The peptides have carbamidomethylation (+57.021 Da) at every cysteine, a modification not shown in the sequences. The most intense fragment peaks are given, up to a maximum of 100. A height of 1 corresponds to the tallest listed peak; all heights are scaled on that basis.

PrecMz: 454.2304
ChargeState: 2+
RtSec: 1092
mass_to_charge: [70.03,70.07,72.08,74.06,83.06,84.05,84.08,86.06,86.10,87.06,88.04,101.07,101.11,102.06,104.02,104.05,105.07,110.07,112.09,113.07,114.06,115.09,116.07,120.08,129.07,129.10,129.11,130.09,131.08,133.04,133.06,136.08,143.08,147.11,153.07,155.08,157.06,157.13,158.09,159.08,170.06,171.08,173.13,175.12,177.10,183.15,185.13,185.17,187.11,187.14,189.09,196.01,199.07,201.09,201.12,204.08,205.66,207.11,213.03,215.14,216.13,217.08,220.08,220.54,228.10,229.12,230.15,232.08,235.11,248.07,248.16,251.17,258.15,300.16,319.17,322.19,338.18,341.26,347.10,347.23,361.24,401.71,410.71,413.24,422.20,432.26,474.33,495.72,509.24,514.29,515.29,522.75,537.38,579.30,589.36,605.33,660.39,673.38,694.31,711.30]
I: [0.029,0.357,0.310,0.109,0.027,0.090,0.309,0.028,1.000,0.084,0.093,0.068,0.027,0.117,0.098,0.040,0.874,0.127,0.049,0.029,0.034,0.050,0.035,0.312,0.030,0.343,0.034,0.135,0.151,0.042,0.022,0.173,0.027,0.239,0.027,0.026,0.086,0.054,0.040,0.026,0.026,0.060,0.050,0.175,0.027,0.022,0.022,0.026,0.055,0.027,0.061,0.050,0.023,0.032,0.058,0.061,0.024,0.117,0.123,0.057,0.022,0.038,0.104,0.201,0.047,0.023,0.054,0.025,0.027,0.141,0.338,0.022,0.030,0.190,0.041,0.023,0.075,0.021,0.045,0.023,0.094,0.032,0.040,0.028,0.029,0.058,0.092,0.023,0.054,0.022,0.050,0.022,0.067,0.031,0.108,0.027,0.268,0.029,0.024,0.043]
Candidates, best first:
- SCADLLTK	99%
Monoisotopic mass: 906.4481 Da | Explained intensity: 41% | Bond coverage: 7 of 7 | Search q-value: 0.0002 | Source protein: Eukaryotic porin protein (BN1205_049600, B9Q0Q9) | Protein positions: 10-17 | Taxon: Toxoplasma gondii | Residues the ladder does not order: none
Assigned peaks: 147.11 (y1 +K), 248.16 (y2 +T), 361.24 (y3 +L), 474.33 (y4 +L), 589.36 (y5 +D), 660.39 (y6 +A), 410.71 (y7++ +C), 248.07 (b2 +SC), 129.10 (y1-H2O), 130.09 (y1-NH3), 230.15 (y2-H2O), 322.19 (y6-NH3++), 401.71 (y7-H2O++), 220.08 (a2), 300.16 (int. ADL), 347.10 (int. CAD), 413.24 (int. ADLL), 74.06 (imm T), 84.08 (imm K-NH3), 86.10 (imm L/I), 88.04 (imm D), 101.11 (imm K), 133.04 (imm C(cam))

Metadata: Sample organism: Toxoplasma gondii RH. Proteins were cut into peptides with trypsin. The instrument was Q Exactive HF, and the fragmentation method was HCD.